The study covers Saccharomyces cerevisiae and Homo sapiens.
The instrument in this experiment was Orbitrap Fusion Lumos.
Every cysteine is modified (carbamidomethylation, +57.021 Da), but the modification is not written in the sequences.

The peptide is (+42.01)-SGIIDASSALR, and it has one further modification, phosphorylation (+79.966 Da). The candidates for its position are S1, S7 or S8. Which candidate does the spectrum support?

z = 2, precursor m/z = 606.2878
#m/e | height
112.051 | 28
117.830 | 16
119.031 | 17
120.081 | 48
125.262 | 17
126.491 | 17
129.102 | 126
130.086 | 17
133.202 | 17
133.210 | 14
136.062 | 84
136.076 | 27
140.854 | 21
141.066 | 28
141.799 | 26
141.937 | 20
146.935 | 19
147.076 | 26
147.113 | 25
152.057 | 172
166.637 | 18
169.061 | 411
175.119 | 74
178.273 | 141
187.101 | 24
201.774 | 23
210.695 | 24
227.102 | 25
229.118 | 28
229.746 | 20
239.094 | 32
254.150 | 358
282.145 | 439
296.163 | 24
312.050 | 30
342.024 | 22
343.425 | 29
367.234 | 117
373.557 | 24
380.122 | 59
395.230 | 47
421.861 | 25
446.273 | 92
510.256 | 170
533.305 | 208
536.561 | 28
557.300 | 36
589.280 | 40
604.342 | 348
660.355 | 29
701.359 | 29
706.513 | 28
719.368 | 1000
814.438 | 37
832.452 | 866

Localized to S1: (+42.01)-S(+79.97)GIIDASSALR. The evidence from y6 at 604.342, y7 at 719.368 and y8 at 832.452 fits S1 and not S7. The signal assigned to y6 at 604.342, y7 at 719.368 and y8 at 832.452 is compatible with S1 and not with S8.

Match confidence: 99%
Fragment annotation: b2-H3PO4 (169.061) | y1 (175.119) | internal ID (229.118) | b3-H3PO4 (282.145) | b3 (380.122) | b4-H3PO4 (395.230) | y4 (446.273) | b5-H3PO4 (510.256) | y5 (533.305) | prec-H3PO4^2 (557.300) | y6 (604.342) | y7-H2O (701.359) | y7 (719.368) | y8-H2O (814.438) | y8 (832.452)